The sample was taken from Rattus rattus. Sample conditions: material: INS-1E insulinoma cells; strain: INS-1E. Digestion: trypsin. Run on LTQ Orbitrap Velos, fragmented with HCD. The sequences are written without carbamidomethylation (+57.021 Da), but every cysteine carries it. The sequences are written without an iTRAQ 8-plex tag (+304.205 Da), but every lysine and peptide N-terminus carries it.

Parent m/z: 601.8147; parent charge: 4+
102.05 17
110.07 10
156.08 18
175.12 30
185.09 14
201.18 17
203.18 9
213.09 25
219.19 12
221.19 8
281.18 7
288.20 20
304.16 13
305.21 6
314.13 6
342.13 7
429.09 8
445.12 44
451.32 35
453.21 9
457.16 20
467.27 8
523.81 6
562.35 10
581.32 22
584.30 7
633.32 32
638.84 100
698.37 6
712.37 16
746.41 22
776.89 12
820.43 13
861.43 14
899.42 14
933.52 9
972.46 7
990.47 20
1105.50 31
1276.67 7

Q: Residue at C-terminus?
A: Lysine (K)

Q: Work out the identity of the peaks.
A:
| m/z | ion |
|---|---|
| 102.05 | imm(E) |
| 305.21 | whole tag |
| 451.32 | y1 |
| 467.27 | b5^2 |
| 523.81 | b6^2 |
| 581.32 | b7^2 |
| 638.84 | b8^2 |
| 712.37 | b9^2 |
| 776.89 | b10^2 |
| 933.52 | b5 |
| 1276.67 | b8 |

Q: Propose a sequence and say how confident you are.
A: TRLEELDDFEEGSQK, 99%

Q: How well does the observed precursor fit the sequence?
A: Since the calculated m/z is 601.8168, the error works out to -3.4 ppm.